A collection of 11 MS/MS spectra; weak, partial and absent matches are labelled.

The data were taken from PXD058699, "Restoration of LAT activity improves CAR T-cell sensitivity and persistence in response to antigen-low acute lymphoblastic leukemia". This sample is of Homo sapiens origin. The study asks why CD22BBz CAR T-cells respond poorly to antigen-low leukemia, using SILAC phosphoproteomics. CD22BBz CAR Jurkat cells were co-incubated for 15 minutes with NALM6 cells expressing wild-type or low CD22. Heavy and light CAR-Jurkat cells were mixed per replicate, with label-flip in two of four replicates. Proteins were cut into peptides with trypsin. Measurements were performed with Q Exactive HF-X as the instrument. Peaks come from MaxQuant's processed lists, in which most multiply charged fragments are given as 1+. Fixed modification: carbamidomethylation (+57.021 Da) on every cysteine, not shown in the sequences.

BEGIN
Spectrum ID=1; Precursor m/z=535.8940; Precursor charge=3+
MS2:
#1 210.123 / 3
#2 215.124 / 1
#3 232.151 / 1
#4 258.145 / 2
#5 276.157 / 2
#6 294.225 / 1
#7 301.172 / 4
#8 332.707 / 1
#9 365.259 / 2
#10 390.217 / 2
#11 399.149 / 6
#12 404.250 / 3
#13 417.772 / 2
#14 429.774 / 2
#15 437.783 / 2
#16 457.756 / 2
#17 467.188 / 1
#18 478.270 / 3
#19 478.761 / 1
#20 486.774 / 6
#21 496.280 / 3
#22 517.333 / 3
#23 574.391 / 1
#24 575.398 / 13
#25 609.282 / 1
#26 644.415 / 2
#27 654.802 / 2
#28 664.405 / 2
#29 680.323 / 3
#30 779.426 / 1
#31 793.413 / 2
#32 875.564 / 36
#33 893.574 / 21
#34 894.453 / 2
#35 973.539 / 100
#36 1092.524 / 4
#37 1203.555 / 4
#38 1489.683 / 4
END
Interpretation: QASES[Phospho]EDDFIKEK - 0.70 or QAS[Phospho]ESEDDFIKEK - 0.20
These differ only in where the modification sits.
Ions assigned for the first candidate: 258.145 y2-H2O, 276.157 y2, 332.707 y5^2, 390.217 y6^2, 399.149 b4-NH3, 404.250 y3, 517.333 y4, 654.802 y11-H3PO4^2, 664.405 y5, 779.426 y6, 894.453 y7, 1092.524 y9-H3PO4

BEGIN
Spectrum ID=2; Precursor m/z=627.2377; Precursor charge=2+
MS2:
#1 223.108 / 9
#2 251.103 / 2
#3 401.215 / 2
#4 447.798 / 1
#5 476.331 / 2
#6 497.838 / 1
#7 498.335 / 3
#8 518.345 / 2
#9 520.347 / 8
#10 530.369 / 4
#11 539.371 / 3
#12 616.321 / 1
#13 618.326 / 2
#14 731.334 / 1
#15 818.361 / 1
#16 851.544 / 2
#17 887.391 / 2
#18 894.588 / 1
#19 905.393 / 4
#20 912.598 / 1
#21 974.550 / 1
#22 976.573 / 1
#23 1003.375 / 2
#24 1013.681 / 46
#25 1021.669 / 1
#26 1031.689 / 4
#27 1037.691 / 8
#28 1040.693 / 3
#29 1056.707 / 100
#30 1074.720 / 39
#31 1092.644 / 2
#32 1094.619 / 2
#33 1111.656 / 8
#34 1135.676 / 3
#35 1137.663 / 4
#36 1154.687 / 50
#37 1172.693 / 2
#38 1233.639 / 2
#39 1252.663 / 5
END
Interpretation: SYSSSSSS[Phospho]PER - 0.25 or SYSSS[Phospho]SSSPER - 0.20 or SYSSSS[Phospho]SSPER - 0.15 or SYSSSSS[Phospho]SPER - 0.10
These differ only in where the modification sits.
Ions assigned for the first candidate: 223.108 a2, 251.103 b2, 401.215 y3, 731.334 y7-H3PO4, 818.361 y8-H3PO4, 905.393 y9-H3PO4, 1003.375 y9

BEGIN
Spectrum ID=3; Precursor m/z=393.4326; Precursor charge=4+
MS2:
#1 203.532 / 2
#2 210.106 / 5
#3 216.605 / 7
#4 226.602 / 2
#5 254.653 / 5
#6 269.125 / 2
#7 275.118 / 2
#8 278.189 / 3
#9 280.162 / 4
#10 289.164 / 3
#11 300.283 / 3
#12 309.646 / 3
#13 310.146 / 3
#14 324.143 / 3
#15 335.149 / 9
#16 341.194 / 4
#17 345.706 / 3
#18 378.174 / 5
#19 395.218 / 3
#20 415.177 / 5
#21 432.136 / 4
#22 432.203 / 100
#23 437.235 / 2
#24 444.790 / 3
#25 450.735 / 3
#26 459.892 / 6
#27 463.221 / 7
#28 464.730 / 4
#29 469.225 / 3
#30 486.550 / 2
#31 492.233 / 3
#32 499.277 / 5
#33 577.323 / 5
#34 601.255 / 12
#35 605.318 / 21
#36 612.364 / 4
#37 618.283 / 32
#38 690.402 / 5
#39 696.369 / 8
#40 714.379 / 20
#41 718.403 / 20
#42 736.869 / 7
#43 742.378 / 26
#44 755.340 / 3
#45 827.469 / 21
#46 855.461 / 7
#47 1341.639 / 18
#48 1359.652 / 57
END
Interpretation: IERHS[Phospho]IHWPCR - 0.99
Mods: phosphorylation on S5
Formula: C65H100N23O19PS
Ions assigned: 216.605 y3^2, 309.646 y4^2, 324.143 internal-HW, 335.149 y2, 378.174 y5^2, 415.177 y3-NH3, 432.203 y3, 469.225 y7-H3PO4^2, 486.550 y10^3, 601.255 y4-NH3, 605.318 b5-H3PO4, 618.283 y4, 718.403 b6-H3PO4, 755.340 y5, 855.461 b7-H3PO4, 1359.652 y10-H3PO4

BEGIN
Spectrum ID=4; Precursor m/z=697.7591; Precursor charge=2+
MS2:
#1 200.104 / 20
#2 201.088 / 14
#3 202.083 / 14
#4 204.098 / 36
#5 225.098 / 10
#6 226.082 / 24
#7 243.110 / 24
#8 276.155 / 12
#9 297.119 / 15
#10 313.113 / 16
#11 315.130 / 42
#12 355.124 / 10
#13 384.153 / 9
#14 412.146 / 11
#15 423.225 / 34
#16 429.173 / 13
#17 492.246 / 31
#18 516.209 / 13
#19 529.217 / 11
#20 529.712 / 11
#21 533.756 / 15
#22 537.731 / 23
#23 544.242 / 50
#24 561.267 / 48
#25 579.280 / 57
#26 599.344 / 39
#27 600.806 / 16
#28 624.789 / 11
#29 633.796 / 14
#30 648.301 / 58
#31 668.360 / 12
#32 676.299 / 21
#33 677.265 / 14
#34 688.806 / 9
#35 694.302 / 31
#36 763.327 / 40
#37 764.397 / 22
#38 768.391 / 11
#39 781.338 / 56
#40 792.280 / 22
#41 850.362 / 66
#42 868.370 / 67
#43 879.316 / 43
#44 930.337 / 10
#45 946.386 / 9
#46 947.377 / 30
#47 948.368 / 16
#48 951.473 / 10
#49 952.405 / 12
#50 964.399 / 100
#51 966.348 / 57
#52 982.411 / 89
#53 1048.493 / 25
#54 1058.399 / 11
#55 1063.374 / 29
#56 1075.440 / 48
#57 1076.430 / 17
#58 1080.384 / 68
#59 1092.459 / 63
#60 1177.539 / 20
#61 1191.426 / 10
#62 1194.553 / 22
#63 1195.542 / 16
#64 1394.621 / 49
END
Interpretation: DAQNSSDSS[Phospho]FEK - 0.80 or DAQNSSDS[Phospho]SFEK - 0.15
These differ only in where the modification sits.
Ions assigned for the first candidate: 276.155 y2, 297.119 b3-H2O, 315.130 b3, 412.146 b4-NH3, 423.225 y3, 429.173 b4, 492.246 y4-H3PO4, 516.209 b5, 579.280 y5-H3PO4, 694.302 y6-H3PO4, 781.338 y7-H3PO4, 792.280 y6, 868.370 y8-H3PO4, 879.316 y7, 966.348 y8, 982.411 y9-H3PO4, 1063.374 y9-NH3, 1080.384 y9, 1191.426 y10-NH3

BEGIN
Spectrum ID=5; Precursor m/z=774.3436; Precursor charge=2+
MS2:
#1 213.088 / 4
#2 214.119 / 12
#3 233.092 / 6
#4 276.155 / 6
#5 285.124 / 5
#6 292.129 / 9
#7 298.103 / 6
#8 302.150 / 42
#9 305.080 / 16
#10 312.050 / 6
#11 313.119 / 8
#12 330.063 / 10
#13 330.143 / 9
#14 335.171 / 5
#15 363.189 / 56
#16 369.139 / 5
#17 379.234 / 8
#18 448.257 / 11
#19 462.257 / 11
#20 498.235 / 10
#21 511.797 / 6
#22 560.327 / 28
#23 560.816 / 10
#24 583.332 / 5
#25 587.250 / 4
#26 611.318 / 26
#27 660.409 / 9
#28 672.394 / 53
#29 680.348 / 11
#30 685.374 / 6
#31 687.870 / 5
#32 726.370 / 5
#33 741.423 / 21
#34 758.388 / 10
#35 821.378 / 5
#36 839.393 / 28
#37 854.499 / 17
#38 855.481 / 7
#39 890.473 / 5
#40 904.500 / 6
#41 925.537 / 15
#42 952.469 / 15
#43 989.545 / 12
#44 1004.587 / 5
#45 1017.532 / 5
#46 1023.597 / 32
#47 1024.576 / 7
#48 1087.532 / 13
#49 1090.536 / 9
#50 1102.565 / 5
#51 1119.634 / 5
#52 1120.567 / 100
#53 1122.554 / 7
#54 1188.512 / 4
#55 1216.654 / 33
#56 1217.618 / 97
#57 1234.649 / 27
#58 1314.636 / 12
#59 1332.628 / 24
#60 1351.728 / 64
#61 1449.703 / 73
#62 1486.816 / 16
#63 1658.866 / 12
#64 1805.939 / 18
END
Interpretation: YS[Phospho]PPAIS[Phospho]PLVSEK - 0.99
Mods: phosphorylation on S2 and phosphorylation on S7
Formula: C64H104N14O26P2
Ions assigned: 233.092 b2-H3PO4, 276.155 y2, 330.143 b3-H3PO4, 363.189 y3, 379.234 internal-PPAI, 462.257 y4, 498.235 b5-H3PO4, 511.797 y10-H3PO4^2, 560.327 y11-H3PO4^2, 611.318 b6-H3PO4, 672.394 y6, 741.423 y7-H3PO4, 821.378 y7-H2O, 839.393 y7, 854.499 y8-H3PO4, 925.537 y9-H3PO4, 952.469 y8, 1087.532 b10-H3PO4, 1102.565 y10-H2O, 1119.634 y11-H3PO4, 1120.567 y10, 1217.618 y11

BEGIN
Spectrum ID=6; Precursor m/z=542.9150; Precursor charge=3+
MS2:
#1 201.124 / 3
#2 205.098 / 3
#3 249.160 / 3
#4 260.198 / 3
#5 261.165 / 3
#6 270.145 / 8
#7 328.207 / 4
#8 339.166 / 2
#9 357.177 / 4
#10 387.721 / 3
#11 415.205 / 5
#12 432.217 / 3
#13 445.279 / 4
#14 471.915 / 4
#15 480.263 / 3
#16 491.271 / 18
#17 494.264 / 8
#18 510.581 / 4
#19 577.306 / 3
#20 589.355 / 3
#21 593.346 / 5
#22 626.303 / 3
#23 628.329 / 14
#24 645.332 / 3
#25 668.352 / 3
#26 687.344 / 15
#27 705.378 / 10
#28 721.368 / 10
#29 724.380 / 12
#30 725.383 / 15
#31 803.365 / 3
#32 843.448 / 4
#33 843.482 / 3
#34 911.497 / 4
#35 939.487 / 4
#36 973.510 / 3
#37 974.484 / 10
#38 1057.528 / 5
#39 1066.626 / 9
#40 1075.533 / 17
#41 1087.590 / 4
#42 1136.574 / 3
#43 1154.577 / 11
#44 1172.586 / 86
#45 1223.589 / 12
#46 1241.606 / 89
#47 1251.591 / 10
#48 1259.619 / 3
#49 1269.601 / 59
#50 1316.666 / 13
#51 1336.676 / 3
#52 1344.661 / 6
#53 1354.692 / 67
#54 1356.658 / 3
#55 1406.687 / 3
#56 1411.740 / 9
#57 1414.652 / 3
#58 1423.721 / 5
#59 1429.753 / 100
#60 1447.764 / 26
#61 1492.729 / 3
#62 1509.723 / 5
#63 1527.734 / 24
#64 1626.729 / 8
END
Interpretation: SS[Phospho]LSPTMRPGTGAER - 0.60 or SSLS[Phospho]PTMRPGTGAER - 0.35 or S[Phospho]SLSPTMRPGTGAER - 0.05
These differ only in where the modification sits.
Ions assigned for the first candidate: 201.124 internal-LS, 270.145 b3-H3PO4, 357.177 b4-H3PO4, 432.217 y4, 687.344 y7, 721.368 y14-H3PO4^2, 843.448 y8, 974.484 y9, 1057.528 y10-H2O, 1075.533 y10, 1172.586 y11, 1241.606 y12-H2O, 1259.619 y12, 1354.692 y13-H2O, 1626.729 prec

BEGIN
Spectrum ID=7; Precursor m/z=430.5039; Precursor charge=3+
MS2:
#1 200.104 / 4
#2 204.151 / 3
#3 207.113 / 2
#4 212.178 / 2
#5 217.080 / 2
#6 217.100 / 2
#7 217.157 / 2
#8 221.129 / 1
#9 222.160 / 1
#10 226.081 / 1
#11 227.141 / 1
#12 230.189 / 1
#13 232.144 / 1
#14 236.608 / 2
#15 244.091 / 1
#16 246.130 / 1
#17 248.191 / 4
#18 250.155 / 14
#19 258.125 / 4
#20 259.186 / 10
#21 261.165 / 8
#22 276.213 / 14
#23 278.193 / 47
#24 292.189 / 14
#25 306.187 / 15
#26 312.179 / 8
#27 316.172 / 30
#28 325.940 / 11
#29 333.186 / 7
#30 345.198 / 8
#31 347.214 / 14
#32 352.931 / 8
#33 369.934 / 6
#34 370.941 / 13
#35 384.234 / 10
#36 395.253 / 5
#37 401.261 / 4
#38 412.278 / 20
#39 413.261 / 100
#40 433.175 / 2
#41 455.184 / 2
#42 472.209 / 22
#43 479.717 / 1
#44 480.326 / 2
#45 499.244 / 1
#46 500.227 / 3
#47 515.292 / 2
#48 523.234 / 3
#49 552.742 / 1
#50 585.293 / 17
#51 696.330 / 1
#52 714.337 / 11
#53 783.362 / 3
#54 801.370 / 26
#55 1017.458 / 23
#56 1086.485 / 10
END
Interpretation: SSS[Phospho]FSELCHR - 0.65 or SS[Phospho]SFSELCHR - 0.25 or S[Phospho]SSFSELCHR - 0.05
These differ only in where the modification sits.
Ions assigned for the first candidate: 236.608 y3^2, 244.091 b3-H3PO4, 312.179 y2, 455.184 y3-NH3, 472.209 y3, 585.293 y4, 696.330 y5-H2O, 714.337 y5, 783.362 y6-H2O, 801.370 y6, 1017.458 y8-H3PO4

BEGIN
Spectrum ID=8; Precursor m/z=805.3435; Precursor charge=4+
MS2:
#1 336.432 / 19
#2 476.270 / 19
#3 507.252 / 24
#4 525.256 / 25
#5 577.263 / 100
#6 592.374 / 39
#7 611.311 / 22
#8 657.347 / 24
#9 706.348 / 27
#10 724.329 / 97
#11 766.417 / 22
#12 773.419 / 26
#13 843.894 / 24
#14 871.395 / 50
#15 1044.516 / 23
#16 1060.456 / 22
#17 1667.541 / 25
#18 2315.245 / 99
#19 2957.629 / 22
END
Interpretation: LRRPS[Phospho]PPEPWDEEDGASCSTFFGSEER - 0.90
Mods: phosphorylation on S5
Formula: C134H197N38O51PS
Ions assigned: 507.252 b8^2, 577.263 y5, 592.374 b5-H3PO4, 657.347 b11-H3PO4^2, 724.329 y6, 843.894 b14-H3PO4^2, 871.395 y7

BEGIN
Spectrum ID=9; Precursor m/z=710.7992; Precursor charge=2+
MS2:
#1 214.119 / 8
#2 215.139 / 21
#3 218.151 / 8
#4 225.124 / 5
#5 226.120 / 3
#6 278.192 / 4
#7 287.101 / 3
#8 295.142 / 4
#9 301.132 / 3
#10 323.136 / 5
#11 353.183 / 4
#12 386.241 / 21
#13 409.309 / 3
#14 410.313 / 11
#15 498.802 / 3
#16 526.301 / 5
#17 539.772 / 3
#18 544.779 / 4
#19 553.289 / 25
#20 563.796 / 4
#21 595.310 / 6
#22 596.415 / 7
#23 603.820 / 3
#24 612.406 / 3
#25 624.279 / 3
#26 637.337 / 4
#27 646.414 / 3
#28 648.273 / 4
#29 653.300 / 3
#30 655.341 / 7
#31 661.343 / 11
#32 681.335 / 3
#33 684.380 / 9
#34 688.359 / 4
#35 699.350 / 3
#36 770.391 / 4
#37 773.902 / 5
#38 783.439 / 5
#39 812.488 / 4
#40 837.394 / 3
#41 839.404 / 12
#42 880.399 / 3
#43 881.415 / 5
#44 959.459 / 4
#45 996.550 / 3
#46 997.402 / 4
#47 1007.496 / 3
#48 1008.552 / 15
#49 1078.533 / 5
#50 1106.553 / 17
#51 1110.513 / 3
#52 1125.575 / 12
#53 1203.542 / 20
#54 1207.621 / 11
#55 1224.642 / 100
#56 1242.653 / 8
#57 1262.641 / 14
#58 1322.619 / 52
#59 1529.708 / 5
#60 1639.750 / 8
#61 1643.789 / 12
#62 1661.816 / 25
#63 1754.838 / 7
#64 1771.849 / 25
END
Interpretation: FS[Phospho]PQKEAS[Phospho]PAAK - 0.90
Mods: phosphorylation on S2 and phosphorylation on S8
Formula: C56H91N15O24P2
Ions assigned: 218.151 y2, 386.241 y4, 526.301 y6-H3PO4, 624.279 y6, 655.341 y7-H3PO4, 699.350 b6-H3PO4, 770.391 b7-H3PO4, 783.439 y8-H3PO4, 881.415 y8, 1008.552 y10-H3PO4

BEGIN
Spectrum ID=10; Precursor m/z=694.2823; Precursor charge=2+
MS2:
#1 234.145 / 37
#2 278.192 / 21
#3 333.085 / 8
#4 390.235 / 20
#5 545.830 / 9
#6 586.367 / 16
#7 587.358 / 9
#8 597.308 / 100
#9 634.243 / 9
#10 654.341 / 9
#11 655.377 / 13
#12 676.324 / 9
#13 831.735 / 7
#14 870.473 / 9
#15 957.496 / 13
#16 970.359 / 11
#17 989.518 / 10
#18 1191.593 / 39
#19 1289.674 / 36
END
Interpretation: GDCSTNS[Phospho]PVGVSK - 0.95
Mods: phosphorylation on S7
Formula: C51H87N16O25PS
Ions assigned: 234.145 y2, 333.085 b3, 390.235 y4, 586.367 y6, 655.377 y7-H3PO4, 870.473 y9-H3PO4, 957.496 y10-H3PO4

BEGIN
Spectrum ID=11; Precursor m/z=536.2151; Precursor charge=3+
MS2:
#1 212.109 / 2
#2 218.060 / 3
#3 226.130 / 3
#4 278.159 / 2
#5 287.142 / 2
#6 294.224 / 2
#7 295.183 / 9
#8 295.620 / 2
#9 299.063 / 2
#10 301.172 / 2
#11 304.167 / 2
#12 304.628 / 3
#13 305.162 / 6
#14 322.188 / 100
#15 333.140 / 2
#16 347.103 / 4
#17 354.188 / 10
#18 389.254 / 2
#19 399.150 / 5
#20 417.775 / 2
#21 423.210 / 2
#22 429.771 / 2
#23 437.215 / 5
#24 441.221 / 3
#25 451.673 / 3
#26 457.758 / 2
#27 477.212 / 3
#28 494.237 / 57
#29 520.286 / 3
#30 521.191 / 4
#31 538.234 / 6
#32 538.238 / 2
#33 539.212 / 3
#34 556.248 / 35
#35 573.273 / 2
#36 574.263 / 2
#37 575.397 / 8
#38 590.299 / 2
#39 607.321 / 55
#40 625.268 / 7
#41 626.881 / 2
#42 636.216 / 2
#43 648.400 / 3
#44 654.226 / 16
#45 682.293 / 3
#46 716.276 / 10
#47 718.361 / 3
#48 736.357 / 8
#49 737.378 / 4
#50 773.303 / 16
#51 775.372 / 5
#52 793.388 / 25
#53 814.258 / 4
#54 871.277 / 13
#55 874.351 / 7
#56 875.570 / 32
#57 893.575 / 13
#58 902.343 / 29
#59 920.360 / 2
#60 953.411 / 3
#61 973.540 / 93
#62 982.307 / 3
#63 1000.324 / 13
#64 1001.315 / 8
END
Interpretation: RS[Phospho]QSDCGELGDFR - 0.95
Mods: phosphorylation on S2
Formula: C60H96N21O27PS
Ions assigned: 218.060 internal-CG, 226.130 b2-H3PO4, 304.167 y5^2, 305.162 y2-NH3, 322.188 y2, 347.103 internal-CGE, 354.188 b3-H3PO4, 437.215 y3, 441.221 b4-H3PO4, 451.673 b8-H3PO4^2, 477.212 y8^2, 494.237 y4, 521.191 b4-H2O, 556.248 b5-H3PO4, 590.299 y5-NH3, 607.321 y5, 636.216 b5-H2O, 654.226 b5, 716.276 b6-H3PO4, 718.361 y6-H2O, 736.357 y6, 773.303 b7-H3PO4, 775.372 y7-H2O, 793.388 y7, 814.258 b6, 871.277 b7, 902.343 b8-H3PO4, 953.411 y8, 982.307 b8-H2O, 1000.324 b8